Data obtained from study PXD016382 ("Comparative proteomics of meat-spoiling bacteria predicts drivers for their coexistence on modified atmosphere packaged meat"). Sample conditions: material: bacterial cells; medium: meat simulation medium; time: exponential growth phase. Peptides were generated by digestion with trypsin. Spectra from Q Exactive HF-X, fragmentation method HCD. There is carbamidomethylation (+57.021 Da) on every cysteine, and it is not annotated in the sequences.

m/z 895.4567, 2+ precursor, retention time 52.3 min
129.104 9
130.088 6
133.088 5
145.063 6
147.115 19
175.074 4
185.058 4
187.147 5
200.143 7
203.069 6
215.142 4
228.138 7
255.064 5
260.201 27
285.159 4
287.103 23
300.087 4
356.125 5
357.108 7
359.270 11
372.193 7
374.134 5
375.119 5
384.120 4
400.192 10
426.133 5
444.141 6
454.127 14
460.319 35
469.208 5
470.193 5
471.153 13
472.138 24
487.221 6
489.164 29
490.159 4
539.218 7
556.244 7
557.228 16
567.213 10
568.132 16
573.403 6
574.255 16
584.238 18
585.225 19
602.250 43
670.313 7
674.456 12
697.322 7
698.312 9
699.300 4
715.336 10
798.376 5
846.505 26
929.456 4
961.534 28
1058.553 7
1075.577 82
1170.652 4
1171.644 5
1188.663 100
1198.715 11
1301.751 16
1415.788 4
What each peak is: 147.115 (y1 +K), 260.201 (y2 +I), 359.270 (y3 +V), 460.319 (y4 +T), 573.403 (y5 +I), 674.456 (y6 +T), 846.505 (y8 +GD), 961.534 (y9 +D), 1075.577 (y10 +N), 1188.663 (y11 +L), 1301.751 (y12 +I), 1415.788 (y13 +N), 203.069 (b2 +DS), 375.119 (b4 +N(deam)G), 489.164 (b5 +N), 602.250 (b6 +I), 715.336 (b7 +L), 129.104 (y1-H2O), 130.088 (y1-NH3), 1058.553 (y10-NH3), 1170.652 (y11-H2O), 1171.644 (y11-NH3), 185.058 (b2-H2O), 300.087 (b3-H2O), 357.108 (b4-H2O), 471.153 (b5-H2O), 472.138 (b5-NH3), 584.238 (b6-H2O), 585.225 (b6-NH3), 697.322 (b7-H2O), 698.312 (b7-NH3), 175.074 (a2), 574.255 (a6), 187.147 (int. TI-CO), 200.143 (int. NI-CO), 215.142 (int. TI), 228.138 (int. NI), 285.159 (int. GNI), 287.103 (int. N(deam)GN), 374.134 (int. SN(deam)GN)
Best candidate: DSN(deam)GNILNDGDTITVIK
Confidence in the match: 0.98
Modified residues: deamidation on N3
Chemical formula: C74H124N20O31
Error: +13.8 ppm
Cleavages seen: 13 of 16
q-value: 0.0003
Protein: Alkylphosphonate utilization protein (CKN69_03315, A0A2R7ZRJ2)
Precursor neutral mass: 1788.899 Da
Order not fixed by the main ion series: D1-S2, N3-G4, G10-D11